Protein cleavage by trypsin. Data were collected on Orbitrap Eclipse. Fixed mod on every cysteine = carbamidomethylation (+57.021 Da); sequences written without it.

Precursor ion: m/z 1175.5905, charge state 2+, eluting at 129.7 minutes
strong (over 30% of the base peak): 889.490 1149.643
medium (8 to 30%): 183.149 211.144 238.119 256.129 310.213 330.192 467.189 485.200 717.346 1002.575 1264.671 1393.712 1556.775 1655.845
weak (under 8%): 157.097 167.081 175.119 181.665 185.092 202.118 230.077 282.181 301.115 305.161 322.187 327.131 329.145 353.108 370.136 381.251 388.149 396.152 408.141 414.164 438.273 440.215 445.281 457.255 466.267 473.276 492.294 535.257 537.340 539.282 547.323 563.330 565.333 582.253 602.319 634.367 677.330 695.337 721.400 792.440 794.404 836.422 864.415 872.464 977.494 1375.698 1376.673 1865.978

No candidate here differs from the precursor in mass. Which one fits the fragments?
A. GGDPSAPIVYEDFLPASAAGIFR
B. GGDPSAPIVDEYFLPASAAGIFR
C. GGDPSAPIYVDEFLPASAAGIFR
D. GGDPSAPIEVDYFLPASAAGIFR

The peptide is GGDPSAPIVYEDFLPASAAGIFR (A).

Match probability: 99%
Assigned peaks: 889.49: y9; 1149.64: y11; 485.20: b6; 1393.71: y13; 1264.67: y12; 1556.78: y14; 1002.58: y10; 467.19: b6-H2O; 183.15: int PI-CO; 310.21: int PIV; 211.14: int PI; 238.12: int PSA-H2O; 1655.85: y15; 256.13: int PSA; 717.35: int PIVYED; 466.27: int PSAPI; 1865.98: y17; 327.13: b4; 695.34: b8; 167.08: int PS-H2O; 721.40: y7; 872.46: y9-NH3; 185.09: int PS; 175.12: y1; 492.29: y4; 794.40: b9; 565.33: int PSAPIV; 322.19: y2; 634.37: y6; 563.33: y5; 602.32: int PIVYE; 473.28: int PIVY; 792.44: y8; 396.15: b5-H2O; 582.25: b7; 414.16: b5; 230.08: b3; 282.18: int API; 157.10: int PS-CO; 1375.70: y13-H2O; 381.25: int APIV; 305.16: y2-NH3; 677.33: b8-H2O; 408.14: int YED